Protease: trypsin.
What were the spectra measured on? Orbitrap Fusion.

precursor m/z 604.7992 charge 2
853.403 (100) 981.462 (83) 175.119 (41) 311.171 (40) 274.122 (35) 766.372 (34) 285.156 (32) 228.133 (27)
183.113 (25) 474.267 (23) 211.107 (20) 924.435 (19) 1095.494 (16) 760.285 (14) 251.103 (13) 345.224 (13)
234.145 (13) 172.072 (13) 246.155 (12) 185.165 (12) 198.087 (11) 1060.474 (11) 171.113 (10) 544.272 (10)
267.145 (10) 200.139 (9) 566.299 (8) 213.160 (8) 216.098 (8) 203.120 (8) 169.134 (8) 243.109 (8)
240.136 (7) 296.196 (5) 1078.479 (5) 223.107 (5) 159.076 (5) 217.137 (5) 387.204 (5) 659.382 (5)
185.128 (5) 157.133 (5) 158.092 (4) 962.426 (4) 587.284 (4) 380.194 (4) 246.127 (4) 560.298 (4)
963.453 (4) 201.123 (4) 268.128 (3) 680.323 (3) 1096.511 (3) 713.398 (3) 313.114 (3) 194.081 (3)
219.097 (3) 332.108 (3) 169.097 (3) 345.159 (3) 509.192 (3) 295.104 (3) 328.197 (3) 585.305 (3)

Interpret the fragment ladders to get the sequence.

The uncharged mass of the precursor at m/z 604.7992 (2+) is 1207.584 Da.

y series, read from the C-terminus, beginning at water plus a proton (19.018):
y1 175.119: +156.101 = R
y2 246.155: +71.036 = A
y3 345.224: +99.069 = V
y4 474.267: +129.043 = E
y6 766.372: +292.105 = possibly E + Y (order not shown)
y7 853.403: +87.031 = S
y8 924.435: +71.032 = A
y9 981.462: +57.027 = G
y10 1095.494: +114.032 = N
Subtracting the last y ion from MH+: 113.10 = L/I

b series, reading in from the N-terminus, initial value a proton (1.007):
b2 228.133: +227.126 = possibly A + R, or L/I + N, or Q + V (order not shown)
b3 285.156: +57.023 = G

Putting the steps together: LNGAS[292.105]EVAR. This is not a full sequence. L stands for leucine or isoleucine, which have the same mass.

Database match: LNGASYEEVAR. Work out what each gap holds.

292.105 = YE (calculated 292.106)
Peptide mass: 1207.583 Da (calculated).

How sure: confident, 99%
Annotation: 175.119 -> y1, 246.155 -> y2, 345.224 -> y3, 474.267 -> y4, 766.372 -> y6, 853.403 -> y7, 924.435 -> y8, 981.462 -> y9, 1095.494 -> y10, 228.133 -> b2, 285.156 -> b3, 158.092 -> y1-NH3, 328.197 -> y3-NH3, 585.305 -> y5-H2O, 1078.479 -> y10-NH3, 211.107 -> b2-NH3, 267.145 -> b3-H2O, 268.128 -> b3-NH3, 200.139 -> a2, 159.076 -> int AS, 171.113 -> int VA, 172.072 -> int NG, 198.087 -> int GAS-H2O, 216.098 -> int GAS, 223.107 -> int SY-CO, 243.109 -> int NGA, 251.103 -> int SY